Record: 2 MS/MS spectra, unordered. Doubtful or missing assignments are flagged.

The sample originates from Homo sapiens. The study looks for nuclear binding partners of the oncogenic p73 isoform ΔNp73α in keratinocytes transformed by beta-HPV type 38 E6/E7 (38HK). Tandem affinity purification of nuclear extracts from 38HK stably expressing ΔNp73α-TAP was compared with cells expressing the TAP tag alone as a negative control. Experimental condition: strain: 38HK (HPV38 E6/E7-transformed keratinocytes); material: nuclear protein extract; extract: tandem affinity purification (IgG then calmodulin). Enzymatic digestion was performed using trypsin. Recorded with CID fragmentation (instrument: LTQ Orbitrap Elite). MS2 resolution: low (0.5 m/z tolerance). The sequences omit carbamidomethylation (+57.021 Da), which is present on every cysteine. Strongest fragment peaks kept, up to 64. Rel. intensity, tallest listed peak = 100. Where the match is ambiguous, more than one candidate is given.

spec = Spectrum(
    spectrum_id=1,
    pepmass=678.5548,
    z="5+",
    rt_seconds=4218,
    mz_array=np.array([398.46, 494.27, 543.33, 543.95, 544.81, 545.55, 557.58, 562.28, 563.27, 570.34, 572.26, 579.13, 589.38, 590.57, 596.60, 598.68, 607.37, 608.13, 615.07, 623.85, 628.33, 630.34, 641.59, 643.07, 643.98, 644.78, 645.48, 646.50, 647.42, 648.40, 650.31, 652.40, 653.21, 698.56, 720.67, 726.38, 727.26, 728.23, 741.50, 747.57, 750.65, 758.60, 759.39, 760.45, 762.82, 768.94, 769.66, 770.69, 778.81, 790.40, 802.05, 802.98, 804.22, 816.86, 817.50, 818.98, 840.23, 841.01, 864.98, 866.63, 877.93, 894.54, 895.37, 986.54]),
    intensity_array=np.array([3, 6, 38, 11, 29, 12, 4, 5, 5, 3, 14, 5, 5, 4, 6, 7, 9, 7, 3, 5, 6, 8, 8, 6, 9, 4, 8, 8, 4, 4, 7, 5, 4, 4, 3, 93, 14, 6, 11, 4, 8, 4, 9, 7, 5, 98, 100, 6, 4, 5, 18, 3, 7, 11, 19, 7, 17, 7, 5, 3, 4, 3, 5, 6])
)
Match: TNCNVAVINVGAPAAGMNAAVRSAVRVGIADGHR [weak, 60%]
Fragment matches: 543.33 b10 2+; 572.26 b5-NH3; 589.38 b5; 607.37 b12 2+; 726.38 y22 3+; 759.39 b7; 768.94 y24 3+; 802.05 y25 3+; 986.54 b9

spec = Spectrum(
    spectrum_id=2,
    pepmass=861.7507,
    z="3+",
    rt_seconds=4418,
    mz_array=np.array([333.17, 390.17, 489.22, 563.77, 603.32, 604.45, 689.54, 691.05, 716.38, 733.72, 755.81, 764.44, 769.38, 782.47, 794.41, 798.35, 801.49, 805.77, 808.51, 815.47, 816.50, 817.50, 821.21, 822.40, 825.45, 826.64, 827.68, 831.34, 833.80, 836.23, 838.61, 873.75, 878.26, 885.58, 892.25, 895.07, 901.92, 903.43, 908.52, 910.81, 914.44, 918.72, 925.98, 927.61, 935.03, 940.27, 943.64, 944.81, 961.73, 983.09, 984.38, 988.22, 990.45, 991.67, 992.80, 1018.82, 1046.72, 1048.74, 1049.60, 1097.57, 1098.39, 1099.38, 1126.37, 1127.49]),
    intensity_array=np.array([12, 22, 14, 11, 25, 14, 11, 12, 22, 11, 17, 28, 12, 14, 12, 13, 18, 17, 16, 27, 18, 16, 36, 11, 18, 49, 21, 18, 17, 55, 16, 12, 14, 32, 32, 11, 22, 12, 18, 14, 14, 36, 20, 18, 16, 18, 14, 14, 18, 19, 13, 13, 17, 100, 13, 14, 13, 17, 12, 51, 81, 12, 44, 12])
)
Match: [Acetyl]-AGGHCGSFPAAAAGSGEIVQLNVGGTR [strong, 90%]
Fragment matches: 333.17 y3; 390.17 y4; 489.22 y5; 563.77 b12 2+; 603.32 y6; 716.38 y7; 764.44 b17 2+; 821.21 b18 2+; 836.23 y18 2+; 943.64 y9; 984.38 b10; 1097.57 b23 2+; 1126.37 b12 or b24 2+